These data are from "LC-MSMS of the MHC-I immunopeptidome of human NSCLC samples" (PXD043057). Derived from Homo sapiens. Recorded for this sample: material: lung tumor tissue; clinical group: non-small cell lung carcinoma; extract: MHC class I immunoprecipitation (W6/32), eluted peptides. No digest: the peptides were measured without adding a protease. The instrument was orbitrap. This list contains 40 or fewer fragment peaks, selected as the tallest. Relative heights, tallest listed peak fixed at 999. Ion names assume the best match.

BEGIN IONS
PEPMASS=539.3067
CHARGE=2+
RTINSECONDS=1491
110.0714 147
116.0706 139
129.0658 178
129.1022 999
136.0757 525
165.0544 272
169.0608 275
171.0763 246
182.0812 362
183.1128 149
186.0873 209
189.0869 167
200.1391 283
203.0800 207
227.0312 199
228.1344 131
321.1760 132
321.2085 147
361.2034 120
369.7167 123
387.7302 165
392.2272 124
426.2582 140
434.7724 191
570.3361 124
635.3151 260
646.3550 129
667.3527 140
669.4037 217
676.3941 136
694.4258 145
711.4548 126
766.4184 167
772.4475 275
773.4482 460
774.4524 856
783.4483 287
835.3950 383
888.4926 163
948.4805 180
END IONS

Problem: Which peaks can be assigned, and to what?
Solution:
182.0812  y1
186.0873  b2
570.3361  b5
669.4037  b6
783.4483  b7
392.2272  b7^2
169.0608  b2-NH3
766.4184  b7-NH3
136.0757  imm. Y

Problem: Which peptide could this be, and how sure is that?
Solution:
1) GQKKQVNIY (0.99)

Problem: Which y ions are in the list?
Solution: y1.

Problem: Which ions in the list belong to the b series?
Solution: b2, b5, b6 and b7.

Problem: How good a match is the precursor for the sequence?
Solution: Theoretical m/z 539.3062; mass error +0.9 ppm.

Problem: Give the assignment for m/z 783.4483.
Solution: m/z 783.4483: b7, the first 7 residues (GQKKQVN), charge 1+.